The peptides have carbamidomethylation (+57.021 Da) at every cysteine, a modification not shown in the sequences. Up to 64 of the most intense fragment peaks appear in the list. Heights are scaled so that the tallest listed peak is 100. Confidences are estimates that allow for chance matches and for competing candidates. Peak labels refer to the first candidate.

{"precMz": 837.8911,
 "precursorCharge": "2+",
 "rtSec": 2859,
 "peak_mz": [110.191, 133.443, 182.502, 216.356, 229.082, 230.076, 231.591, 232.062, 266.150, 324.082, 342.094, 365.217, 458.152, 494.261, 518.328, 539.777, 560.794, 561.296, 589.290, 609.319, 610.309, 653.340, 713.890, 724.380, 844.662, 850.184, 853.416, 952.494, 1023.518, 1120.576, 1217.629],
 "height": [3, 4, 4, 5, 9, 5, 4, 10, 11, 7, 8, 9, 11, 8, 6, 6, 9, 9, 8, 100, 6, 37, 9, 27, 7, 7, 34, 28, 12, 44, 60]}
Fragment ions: 653.340 (y5), 724.380 (y6), 853.416 (y7), 952.494 (y8), 1023.518 (y9), 1120.576 (y10), 560.794 (y10++), 1217.629 (y11), 609.319 (y11++), 229.082 (b2), 458.152 (b4), 230.076 (int(ND)), 266.150 (int(PPA)), 365.217 (int(PPAV)), 494.261 (int(PPAVE)), 561.296 (y10++ M+1)
Likeliest peptide: (ac)-GENDPPAVEAPFSFR, 99%
Modifications: acetylation on the N-terminus
Error: -0.5 ppm
Explained intensity: 81%
Bonds covered: 8 of 14

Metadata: Sample source (organism): Homo sapiens. The digest was prepared with trypsin. Precursor fragmentation: HCD.